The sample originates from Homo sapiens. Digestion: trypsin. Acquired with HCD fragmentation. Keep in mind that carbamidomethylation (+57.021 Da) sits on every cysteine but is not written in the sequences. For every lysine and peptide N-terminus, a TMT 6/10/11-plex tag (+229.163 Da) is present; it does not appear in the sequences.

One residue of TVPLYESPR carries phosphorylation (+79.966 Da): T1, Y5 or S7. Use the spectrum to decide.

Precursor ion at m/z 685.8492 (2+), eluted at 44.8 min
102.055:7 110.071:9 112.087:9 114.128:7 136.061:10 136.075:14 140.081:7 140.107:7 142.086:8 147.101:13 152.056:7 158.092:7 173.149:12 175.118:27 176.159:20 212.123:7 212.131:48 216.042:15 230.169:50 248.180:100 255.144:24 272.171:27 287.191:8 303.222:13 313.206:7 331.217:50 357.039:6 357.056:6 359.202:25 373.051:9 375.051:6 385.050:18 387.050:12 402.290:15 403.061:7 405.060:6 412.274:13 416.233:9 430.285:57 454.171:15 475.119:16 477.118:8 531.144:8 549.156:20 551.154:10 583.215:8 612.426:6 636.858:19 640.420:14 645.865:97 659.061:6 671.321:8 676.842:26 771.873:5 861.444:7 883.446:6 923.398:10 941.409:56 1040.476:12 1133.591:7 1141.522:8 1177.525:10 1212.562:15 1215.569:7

site: Y5 | peptide: TVPLY(ph)ESPR. Supporting ion data: y3 at 359.202 and b5 at 883.446. Fit: Y5, not S7. Looking at b1 at 331.217, b2 at 430.285 and y7 at 941.409, the match is with Y5, not with T1.

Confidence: almost certain
Peaks accounted for:
102.055 → imm E
112.087 → imm R-17
136.075 → imm Y
158.092 → y1-17
175.118 → y1
216.042 → imm Y(ph)
230.169 → whole tag
255.144 → y2-17
272.171 → y2
303.222 → a1
331.217 → b1
359.202 → y3
402.290 → a2
412.274 → b2-18
430.285 → b2
454.171 → PLY(ph) internal
583.215 → PLY(ph)E internal
612.426 → a4
636.858 → prec-98^2
640.420 → b4
676.842 → prec-18^2
883.446 → b5
923.398 → y7-18
941.409 → y7
1040.476 → y8